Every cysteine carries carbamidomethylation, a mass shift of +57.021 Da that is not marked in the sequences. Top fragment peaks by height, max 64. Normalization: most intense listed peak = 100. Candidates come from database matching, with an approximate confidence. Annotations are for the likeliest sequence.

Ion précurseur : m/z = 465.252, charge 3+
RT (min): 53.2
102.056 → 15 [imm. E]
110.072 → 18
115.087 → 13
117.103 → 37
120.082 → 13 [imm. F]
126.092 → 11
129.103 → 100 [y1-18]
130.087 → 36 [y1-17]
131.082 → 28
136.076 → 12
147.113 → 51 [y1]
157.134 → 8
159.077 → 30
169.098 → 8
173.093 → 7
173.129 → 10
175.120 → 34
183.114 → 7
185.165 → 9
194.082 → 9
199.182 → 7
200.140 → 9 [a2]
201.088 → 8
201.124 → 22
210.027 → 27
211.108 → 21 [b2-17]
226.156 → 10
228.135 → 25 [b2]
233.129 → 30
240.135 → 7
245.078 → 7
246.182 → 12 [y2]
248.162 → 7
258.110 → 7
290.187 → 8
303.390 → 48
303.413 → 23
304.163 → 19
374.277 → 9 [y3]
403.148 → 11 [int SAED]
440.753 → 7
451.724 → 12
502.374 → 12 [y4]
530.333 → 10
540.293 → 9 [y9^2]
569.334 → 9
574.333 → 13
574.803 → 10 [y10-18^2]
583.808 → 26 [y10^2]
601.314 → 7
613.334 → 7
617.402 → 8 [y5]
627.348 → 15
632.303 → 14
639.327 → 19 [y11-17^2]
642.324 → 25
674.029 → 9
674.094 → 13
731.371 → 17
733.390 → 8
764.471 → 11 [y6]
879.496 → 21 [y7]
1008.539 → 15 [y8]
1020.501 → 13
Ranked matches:
1. VQSAEDFDKKVK 99%
Mods: none; Elemental formula: C61H100N16O21; Bonds covered: 10 of 11; Organism: Drosophila melanogaster; Precursor neutral mass: 1392.734 Da; Order not fixed by the main ion series: V1-Q2

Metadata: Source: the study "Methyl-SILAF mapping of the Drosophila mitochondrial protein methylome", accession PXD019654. Sample source (organism): Drosophila melanogaster. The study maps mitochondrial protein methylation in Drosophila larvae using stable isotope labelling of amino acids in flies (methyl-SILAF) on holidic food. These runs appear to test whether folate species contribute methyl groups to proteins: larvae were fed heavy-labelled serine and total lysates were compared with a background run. The digestion used trypsin. Fragmentation type: HCD.